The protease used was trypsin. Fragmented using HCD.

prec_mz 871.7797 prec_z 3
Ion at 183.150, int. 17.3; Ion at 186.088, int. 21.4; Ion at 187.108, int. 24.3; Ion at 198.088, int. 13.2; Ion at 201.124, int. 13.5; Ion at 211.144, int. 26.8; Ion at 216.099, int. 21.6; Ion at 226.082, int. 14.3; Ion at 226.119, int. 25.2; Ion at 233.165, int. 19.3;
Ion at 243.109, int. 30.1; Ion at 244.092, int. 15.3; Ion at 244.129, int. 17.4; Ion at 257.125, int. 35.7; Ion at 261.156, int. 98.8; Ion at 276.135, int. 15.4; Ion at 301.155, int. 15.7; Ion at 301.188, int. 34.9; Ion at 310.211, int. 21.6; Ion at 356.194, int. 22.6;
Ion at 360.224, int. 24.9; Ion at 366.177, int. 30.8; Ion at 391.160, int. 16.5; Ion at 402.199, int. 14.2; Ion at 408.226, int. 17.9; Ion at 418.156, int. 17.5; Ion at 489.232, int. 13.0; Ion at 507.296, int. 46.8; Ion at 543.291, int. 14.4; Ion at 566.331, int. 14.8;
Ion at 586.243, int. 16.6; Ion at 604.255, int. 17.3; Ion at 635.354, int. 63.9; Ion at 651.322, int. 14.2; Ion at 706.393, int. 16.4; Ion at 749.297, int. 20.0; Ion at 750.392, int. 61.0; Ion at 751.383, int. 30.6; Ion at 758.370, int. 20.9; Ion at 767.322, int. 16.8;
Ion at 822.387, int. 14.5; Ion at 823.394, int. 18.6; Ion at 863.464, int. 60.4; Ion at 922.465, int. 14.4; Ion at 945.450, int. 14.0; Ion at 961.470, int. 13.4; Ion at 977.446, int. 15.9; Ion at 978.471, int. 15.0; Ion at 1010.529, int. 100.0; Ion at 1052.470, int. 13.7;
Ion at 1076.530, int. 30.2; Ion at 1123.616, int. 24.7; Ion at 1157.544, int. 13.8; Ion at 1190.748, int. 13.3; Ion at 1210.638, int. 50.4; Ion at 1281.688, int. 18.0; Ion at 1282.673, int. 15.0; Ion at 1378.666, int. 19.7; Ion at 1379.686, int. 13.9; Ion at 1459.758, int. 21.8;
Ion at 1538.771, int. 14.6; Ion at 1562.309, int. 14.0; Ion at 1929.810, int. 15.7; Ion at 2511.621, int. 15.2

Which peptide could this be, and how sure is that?
  SVNTSDYPLVAGQASIFLDGAFVNK	0.99

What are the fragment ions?
183.150 (internal PL-CO), 186.088 (internal GQ), 187.108 (b2), 198.088 (internal NT-H2O), 201.124 (internal SI), 211.144 (internal PL), 216.099 (internal NT), 244.092 (internal DGA), 244.129 (y2-NH3), 257.125 (internal AGQ), 261.156 (y2), 276.135 (internal GAF), 301.155 (b3), 310.211 (internal PLV), 356.194 (internal VAGQ), 360.224 (y3), 391.160 (internal DGAF), 402.199 (b4), 418.156 (internal NTSD), 489.232 (b5), 507.296 (y4), 566.331 (internal PLVAGQ), 586.243 (b6-H2O), 604.255 (b6), 635.354 (y6), 767.322 (b7), 863.464 (y8), 1010.529 (y9), 1076.530 (b10), 1123.616 (y10), 1210.638 (y11), 1281.688 (y12)

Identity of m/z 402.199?
Ion b4 is the peak at m/z 402.199: the first 4 residues (SVNT), charge 1+.

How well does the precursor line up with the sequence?
The calculated m/z equals 871.7780; accordingly, the error equals +1.9 ppm.

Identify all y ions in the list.
y2, y3, y4, y6, y8, y9, y10, y11 and y12.